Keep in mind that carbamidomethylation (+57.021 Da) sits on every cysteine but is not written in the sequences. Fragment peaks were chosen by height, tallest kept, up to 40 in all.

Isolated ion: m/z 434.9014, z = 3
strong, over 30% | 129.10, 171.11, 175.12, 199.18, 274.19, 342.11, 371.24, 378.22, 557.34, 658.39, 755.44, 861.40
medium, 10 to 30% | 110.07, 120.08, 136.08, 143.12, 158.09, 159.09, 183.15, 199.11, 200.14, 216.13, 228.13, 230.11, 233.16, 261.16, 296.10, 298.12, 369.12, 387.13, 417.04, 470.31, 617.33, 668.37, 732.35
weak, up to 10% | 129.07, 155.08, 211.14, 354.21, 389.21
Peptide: LISKEDVEDVR
P(correct): 99%
PTMs: none | Mass error: -0.2 ppm | Explained intensity: 30% | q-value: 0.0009 | Measured neutral mass: 1301.682 Da
Annotated peaks: y1 = 175.12, y2 = 274.19, y3 = 389.21, y5 = 617.33, y6 = 732.35, y7 = 861.40, y1-NH3 = 158.09, a2 = 199.18

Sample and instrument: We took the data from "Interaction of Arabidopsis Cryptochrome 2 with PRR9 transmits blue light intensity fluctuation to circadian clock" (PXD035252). Source organism: Arabidopsis thaliana. Proteins were proteolysed with trypsin. Which instrument and fragmentation? Orbitrap Fusion Lumos and HCD.